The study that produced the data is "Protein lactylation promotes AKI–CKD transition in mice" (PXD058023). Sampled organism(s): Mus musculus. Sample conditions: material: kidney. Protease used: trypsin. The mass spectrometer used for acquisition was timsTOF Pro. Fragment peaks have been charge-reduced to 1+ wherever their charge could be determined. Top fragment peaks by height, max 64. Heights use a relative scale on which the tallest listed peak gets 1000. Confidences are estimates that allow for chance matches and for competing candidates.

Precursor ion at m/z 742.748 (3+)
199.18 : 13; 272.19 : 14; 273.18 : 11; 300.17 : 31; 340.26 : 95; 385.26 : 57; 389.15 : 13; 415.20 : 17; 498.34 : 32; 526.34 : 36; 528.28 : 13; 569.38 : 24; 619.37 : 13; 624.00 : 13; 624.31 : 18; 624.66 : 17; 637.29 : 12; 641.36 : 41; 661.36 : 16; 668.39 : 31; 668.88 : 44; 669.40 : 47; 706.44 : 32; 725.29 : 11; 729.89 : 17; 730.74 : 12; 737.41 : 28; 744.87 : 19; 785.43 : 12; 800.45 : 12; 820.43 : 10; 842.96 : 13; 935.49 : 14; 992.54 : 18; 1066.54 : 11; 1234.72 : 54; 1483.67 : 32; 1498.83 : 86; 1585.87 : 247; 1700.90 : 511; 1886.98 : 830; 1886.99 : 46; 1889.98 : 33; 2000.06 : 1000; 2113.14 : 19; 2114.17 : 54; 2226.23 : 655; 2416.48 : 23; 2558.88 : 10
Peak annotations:
mz,ion
199.18,a2
340.26,b3
385.26,y3
389.15,int(WDS)
415.20,int(IWD)
498.34,y4
526.34,b4
528.28,int(IIWD)
569.38,y5
641.36,b5
668.39,y11++
706.44,y6
820.43,b13-H2O++
1234.72,y10
1498.83,y12
1585.87,y13
1700.90,y14
1886.98,y15
2000.06,y16
2113.14,y17
2226.23,precursor
Suggested sequence: LIIWDSYTTNK[+86.0368]VHAIPLR (0.85) / something unlisted (0.15)
Mods: hydroxyisobutyrylation on K11
Monoisotopic mass: 2225.2208 Da
Matched intensity: 86%
Cleavages seen: 12 of 17
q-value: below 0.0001
Observed mass: 2225.222 Da
Order not fixed by the main ion series: T9-V12, P16-R18